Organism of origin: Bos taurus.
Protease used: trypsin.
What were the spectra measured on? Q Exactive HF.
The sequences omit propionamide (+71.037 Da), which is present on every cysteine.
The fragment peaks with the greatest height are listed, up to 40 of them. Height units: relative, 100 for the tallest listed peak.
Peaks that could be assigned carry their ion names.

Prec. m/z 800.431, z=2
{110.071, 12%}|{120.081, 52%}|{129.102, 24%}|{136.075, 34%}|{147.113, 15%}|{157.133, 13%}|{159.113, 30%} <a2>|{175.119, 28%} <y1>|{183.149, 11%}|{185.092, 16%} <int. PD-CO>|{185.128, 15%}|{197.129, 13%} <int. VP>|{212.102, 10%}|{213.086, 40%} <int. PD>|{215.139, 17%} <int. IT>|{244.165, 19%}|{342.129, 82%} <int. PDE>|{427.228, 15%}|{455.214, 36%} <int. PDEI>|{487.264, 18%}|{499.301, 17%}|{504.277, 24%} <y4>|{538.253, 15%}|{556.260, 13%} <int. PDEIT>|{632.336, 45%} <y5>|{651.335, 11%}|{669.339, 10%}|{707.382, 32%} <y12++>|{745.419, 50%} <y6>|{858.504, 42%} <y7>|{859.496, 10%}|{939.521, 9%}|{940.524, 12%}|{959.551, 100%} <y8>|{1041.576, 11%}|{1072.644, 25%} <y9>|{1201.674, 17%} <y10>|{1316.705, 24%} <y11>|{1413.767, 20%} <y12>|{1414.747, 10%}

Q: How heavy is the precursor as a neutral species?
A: Taking the proton mass 1.00728 off the m/z and then multiplying by 2 gives 1598.847 Da.

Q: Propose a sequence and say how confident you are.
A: SVPDEITLLQSLER
Assignment confidence: secure

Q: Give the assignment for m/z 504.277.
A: m/z 504.277 is identified as y4, representing the last 4 residues (SLER), charge 1+.

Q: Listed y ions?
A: y1, y4, y5, y6, y7, y8, y9, y10, y11 and y12.